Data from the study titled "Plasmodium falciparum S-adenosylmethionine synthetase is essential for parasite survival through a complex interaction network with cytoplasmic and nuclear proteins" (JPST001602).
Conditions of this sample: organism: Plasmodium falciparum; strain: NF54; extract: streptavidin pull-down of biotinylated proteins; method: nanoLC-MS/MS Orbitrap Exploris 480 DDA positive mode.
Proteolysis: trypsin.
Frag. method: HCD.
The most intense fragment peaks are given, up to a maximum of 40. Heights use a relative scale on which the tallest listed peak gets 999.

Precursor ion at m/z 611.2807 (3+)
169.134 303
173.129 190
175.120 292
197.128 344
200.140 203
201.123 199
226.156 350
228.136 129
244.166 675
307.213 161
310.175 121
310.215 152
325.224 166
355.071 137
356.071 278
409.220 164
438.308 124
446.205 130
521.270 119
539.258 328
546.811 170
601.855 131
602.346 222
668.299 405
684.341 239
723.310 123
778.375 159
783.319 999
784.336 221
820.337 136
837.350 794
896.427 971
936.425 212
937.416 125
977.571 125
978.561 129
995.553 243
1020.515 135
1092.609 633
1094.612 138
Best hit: NLEHDNNVLDEYNSR
Confidence: very strong
Modified residues: none
Chemical formula: C75H114N24O30
Mass error: +3.8 ppm
Bonds covered: 8 of 14
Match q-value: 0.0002
Residues whose order the peaks leave open: N1-L2, E3-N6, Y12-S14
Interpreted peaks: 783.319 [y6], 896.427 [y7], 837.350 [b7], 668.299 [y5], 539.258 [y4], 175.120 [y1], 936.425 [b8], 200.140 [a2], 820.337 [b7-NH3], 228.136 [b2], 723.310 [b6]